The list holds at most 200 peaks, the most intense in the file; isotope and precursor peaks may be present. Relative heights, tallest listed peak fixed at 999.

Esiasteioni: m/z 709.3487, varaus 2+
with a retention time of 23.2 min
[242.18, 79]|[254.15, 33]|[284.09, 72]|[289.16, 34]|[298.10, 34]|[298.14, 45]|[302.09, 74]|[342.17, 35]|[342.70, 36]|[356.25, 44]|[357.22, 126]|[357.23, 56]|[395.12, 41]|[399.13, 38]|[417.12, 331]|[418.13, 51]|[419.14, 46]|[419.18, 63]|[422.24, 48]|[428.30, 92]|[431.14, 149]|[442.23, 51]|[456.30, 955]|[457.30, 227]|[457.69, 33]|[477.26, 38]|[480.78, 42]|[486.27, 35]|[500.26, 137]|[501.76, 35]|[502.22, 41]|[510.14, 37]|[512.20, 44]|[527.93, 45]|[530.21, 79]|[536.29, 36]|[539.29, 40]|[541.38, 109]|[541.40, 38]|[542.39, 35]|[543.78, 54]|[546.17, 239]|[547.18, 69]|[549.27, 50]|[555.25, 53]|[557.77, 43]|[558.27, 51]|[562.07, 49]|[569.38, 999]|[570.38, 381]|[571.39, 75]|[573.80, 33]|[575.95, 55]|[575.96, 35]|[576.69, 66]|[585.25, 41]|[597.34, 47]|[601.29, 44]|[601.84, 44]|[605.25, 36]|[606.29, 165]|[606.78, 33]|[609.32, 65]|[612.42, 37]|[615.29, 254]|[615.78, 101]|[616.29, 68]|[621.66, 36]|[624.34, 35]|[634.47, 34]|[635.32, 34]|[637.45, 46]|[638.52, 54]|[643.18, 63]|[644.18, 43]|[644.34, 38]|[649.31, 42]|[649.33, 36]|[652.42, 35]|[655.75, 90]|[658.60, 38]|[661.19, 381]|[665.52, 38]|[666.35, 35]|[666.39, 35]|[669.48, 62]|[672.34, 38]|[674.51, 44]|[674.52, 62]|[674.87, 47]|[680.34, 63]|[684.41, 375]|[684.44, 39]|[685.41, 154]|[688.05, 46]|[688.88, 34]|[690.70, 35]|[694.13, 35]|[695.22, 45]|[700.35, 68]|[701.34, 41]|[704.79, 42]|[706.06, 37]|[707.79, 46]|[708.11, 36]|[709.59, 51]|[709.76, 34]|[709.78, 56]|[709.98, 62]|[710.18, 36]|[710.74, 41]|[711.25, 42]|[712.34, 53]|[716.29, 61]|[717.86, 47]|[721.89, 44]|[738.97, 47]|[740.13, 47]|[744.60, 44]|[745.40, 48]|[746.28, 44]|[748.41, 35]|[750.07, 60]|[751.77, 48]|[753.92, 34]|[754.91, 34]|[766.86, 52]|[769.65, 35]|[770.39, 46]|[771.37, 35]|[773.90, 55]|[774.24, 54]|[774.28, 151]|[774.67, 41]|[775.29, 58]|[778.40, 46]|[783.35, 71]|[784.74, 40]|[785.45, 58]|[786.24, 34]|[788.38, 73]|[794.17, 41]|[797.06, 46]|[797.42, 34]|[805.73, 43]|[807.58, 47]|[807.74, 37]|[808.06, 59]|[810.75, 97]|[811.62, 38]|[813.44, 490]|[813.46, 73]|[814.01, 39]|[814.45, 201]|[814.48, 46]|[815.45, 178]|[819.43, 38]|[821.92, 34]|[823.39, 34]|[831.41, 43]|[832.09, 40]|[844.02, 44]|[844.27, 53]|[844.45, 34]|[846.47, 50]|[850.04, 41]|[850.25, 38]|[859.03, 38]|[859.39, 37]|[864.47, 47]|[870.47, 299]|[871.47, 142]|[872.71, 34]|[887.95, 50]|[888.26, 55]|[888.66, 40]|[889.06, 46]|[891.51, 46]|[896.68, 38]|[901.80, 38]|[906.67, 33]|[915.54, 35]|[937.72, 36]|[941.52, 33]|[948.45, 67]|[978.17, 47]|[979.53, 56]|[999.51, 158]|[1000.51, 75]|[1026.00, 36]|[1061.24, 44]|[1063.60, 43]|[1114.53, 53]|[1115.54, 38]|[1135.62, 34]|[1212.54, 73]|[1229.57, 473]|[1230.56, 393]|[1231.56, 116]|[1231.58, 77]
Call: RSLVIDEGEDDLG
Confidence: 99%
Mods: none
Theoretical neutral mass: 1416.6733 Da
Precursor error: +6.8 ppm
Matched intensity: 49%
Cleavages seen: 9 of 12
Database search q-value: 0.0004
From protein: Copper chaperone for superoxide dismutase (Ccs, Q9WU84)
Position in protein: 196-208
Order taken from the database: R1-L3, L12-G13
Marked peaks: 342.70 b6++, 357.22 b3, 417.12 int. GEDD, 418.13 int. GEDD iso1, 419.18 y4, 428.30 a4, 431.14 int. DEGE, 456.30 b4, 457.30 b4 iso1, 500.26 b9++, 530.21 y5-H2O, 541.38 a5, 542.39 a5 iso1, 557.77 b10++, 569.38 b5, 570.38 b5 iso1, 605.25 y6, 606.29 b11-H2O++, 606.78 b11-H2O++ iso1, 615.29 b11++, 615.78 b11++ iso1, 616.29 b11++ iso2, 666.39 b6-H2O, 684.41 b6, 685.41 b6 iso1, 785.45 a7, 813.44 b7, 814.45 b7 iso1, 815.45 b7 iso2, 870.47 b8, 871.47 b8 iso1, 999.51 b9, 1000.51 b9 iso1, 1114.53 b10, 1115.54 b10 iso1, 1212.54 b11-NH3, 1229.57 b11, 1230.56 b11 iso1, 1231.56 b11 iso2

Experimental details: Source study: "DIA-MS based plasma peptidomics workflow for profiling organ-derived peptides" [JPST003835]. The sample was prepared from Mus musculus. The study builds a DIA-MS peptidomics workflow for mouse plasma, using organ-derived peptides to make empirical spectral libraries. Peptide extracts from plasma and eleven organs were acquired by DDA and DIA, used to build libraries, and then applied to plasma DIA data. Sample details: material: kidney; extract: endogenous peptide extract. The peptides were analyzed without enzymatic digestion. Acquired on timsTOF HT.